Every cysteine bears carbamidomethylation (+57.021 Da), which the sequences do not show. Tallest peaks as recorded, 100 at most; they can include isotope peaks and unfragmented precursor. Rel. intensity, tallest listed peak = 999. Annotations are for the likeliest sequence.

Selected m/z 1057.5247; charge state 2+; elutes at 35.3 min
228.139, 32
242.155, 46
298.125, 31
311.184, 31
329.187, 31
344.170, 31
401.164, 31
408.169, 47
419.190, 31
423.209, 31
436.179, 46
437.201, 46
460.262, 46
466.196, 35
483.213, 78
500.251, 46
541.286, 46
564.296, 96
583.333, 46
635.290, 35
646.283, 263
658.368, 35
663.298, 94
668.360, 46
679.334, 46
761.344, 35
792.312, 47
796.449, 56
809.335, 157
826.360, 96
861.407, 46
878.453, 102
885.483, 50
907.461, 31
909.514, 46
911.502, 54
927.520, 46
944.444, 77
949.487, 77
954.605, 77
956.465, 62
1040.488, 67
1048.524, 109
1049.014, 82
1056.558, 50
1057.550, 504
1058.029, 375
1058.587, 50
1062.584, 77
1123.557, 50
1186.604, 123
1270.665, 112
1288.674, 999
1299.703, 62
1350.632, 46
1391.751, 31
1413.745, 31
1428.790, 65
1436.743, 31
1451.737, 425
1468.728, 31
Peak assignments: 1288.674 y12, 1451.737 y13, 646.283 b6-NH3, 809.335 b7-NH3, 1270.665 y12-H2O, 1048.524 precursor-H2O^2, 878.453 y8, 564.296 y5, 826.360 b7, 663.298 b6, 1049.014 precursor-H2O^2 13C, 483.213 b5-NH3, 949.487 y9, 1062.584 y10, 861.407 y8-NH3, 436.179 internal TGNY, 500.251 b5, 228.139 b2, 311.184 b3-H2O, 329.187 b3, 1436.743 b13
Proposed peptide: QVTGNYYPELASLNVNGFK
Reliability: near certain, 99%
Modifications: none; Elemental formula: C96H144N24O30; Calculated mass: 2113.0480 Da; Backbone bonds with an ion: 10 of 18; Observed mass: 2113.035 Da; Stretches of unproven order: Q1-V2, G4-N5, P8-E9, S12-L13, V15-K19

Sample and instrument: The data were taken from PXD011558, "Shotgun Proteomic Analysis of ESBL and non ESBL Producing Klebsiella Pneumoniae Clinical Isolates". The sample was prepared from Klebsiella pneumoniae subsp. pneumoniae KP5-1. The proteins were cleaved with trypsin. The mass spectrometer used for acquisition was TripleTOF 5600.